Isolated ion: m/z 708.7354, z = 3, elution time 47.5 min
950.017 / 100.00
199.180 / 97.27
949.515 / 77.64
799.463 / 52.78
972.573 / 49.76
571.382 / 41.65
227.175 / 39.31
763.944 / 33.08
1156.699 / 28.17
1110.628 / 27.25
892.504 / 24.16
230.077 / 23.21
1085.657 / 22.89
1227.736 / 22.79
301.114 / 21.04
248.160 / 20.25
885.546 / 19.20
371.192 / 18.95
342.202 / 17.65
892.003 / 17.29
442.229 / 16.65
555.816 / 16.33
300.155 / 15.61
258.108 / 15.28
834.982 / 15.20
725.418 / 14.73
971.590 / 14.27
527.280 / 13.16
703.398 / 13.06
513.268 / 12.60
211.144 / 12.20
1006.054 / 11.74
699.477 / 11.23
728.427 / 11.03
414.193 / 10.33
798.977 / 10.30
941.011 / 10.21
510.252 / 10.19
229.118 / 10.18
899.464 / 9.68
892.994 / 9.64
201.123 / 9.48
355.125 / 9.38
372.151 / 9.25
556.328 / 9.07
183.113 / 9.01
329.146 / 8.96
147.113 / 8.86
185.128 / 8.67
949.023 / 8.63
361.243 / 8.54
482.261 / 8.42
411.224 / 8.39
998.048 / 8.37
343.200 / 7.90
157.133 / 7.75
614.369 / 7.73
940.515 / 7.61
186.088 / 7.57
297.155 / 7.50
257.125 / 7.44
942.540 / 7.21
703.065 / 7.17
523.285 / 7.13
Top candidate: LLDNAAADLAAISGQ(deam)KPLITK
Confidence: 95%
Competing matches: nothing close
Formula: C94H162N24O31
Theoretical neutral mass: 2123.1838 Da
Precursor error: +0.3 ppm
Explained intensity: 82%
Bond coverage: 17 of 20
Order not fixed by the main ion series: D8-L9, G14-Q15, P17-L18
Annotated peaks: 950.017 = y19(2+) iso1, 199.180 = a2, 949.515 = y19(2+), 799.463 = y16(2+), 972.573 = y9, 571.382 = y5, 227.175 = b2, 763.944 = y15(2+), 1156.699 = y11, 892.504 = y18(2+) iso1, 230.077 = int. DN, 1085.657 = y10, 1227.736 = y12, 301.114 = int. DNA, 248.160 = y2, 885.546 = y8, 371.192 = int. AADL, 342.202 = b3, 892.003 = y18(2+), 300.155 = int. ADL, 258.108 = int. AAD, 834.982 = y17(2+), 527.280 = b5, 703.398 = precursor-17(3+) iso1, 211.144 = int. PL, 1006.054 = y20(2+), 699.477 = y6, 728.427 = y14(2+), 941.011 = y19-17(2+), 510.252 = b5-17, 229.118 = int. LD, 201.123 = int. IS, 372.151 = int. DNAA, 183.113 = int. IS-18, 329.146 = int. AAAD, 147.113 = y1, 185.128 = int. LA, 361.243 = y3, 343.200 = int. AAIS, 157.133 = int. LA-28, 614.369 = y12(2+), 940.515 = y19-18(2+), 186.088 = int. NA, 257.125 = int. NAA, 703.065 = precursor-17(3+)

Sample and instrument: Sample details: method: data-dependent acquisition. Proteins were digested with trypsin. MS2 fragmentation method: HCD.